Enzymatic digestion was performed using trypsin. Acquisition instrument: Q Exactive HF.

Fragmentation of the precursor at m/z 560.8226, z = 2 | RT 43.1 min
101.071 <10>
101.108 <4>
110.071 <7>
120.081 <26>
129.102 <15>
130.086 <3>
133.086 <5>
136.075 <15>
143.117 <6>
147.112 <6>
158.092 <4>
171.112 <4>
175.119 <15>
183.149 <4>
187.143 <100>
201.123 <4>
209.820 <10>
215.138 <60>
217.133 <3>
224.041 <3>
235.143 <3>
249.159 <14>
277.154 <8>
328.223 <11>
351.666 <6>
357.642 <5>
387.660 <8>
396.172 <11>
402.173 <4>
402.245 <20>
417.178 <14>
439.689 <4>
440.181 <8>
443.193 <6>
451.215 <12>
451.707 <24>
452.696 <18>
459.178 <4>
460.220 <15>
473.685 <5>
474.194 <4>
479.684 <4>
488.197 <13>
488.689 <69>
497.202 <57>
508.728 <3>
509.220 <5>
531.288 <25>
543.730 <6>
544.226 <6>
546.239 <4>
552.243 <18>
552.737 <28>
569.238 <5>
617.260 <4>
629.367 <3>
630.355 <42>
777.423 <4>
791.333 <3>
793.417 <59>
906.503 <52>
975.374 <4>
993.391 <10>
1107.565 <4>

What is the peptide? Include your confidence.
TLLYVEGLGR (0.99)

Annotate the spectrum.
175.119	y1
402.245	y4
531.288	y5
630.355	y6
793.417	y7
906.503	y8
215.138	b2
328.223	b3
158.092	y1-NH3
187.143	a2
143.117	internal-GL-CO
171.112	internal-GL
249.159	internal-LY-CO
277.154	internal-LY
136.075	immonium Y

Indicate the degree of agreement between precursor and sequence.
Taking 560.8217 as the calculated m/z, the error equals +1.6 ppm.